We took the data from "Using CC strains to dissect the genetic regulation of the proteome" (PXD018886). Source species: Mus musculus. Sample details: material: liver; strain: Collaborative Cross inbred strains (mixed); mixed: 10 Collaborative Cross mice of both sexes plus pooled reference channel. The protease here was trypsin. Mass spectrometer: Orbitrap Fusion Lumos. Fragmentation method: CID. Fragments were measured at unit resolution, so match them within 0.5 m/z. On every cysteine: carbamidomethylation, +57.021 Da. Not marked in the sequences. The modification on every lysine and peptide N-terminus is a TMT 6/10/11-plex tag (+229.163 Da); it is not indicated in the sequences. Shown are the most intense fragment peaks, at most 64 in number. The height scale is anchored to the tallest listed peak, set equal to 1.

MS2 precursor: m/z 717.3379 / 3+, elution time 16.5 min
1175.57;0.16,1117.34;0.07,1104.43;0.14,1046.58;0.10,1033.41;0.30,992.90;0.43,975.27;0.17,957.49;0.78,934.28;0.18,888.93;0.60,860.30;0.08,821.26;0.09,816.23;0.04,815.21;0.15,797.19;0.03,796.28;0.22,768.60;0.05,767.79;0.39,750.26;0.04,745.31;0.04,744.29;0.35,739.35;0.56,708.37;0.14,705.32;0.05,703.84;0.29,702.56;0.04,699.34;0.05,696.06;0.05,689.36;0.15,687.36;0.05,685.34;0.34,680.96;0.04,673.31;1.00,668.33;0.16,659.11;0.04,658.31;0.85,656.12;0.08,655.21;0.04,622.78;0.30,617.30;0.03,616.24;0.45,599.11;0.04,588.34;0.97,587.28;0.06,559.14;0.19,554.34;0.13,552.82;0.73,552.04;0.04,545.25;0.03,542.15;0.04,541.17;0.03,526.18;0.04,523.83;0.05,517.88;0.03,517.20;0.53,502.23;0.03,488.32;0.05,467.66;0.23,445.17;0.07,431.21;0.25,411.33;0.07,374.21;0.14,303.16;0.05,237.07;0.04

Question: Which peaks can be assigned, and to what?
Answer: y2 = 237.07 | y3 or a2 = 374.21 | y4 or a3 = 431.21 | b7^2+ = 467.66 | y10^2+ = 488.32 | y11^2+ = 523.83 | y5-18 = 541.17 | y5-17 = 542.15 | y5 or y12^2+ = 559.14 | b4 = 587.28 | b10^2+ = 588.34 | y6-17 = 599.11 | y6 = 616.24 | y6 isotope = 617.30 | y7-18 = 655.21 | b11^2+ = 668.33 | y7 = 673.31 | b12^2+ = 703.84 | b13^2+ = 739.35 | y8 = 744.29 | y8 isotope = 745.31 | b5 = 750.26 | b14^2+ = 767.79 | b15^2+ = 796.28 | y9 = 815.21 | y9 isotope = 816.23 | b6 = 821.26 | b16^2+ = 860.30 | b17^2+ = 888.93 | b7 = 934.28 | b18^2+ = 957.49 | y10 = 975.27 | b19^2+ = 992.90 | b8 = 1033.41 | y11 = 1046.58 | b9 = 1104.43 | y12 = 1117.34 | b10 = 1175.57

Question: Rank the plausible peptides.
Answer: DGGQYALVAACAAGGQGHAM[Oxidation]
Chance of being right: 0.99

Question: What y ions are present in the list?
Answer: y2, y6, y7, y8, y9, y10, y11 and y12.

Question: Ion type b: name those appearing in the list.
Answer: b4, b5, b6, b7, b8, b9, b10, b11, b12, b13, b14, b15, b16, b17, b18 and b19.

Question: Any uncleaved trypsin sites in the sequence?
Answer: Count: 0.

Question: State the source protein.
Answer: Trifunctional enzyme subunit beta, mitochondrial (Hadhb, Q99JY0), residues 449 to 468.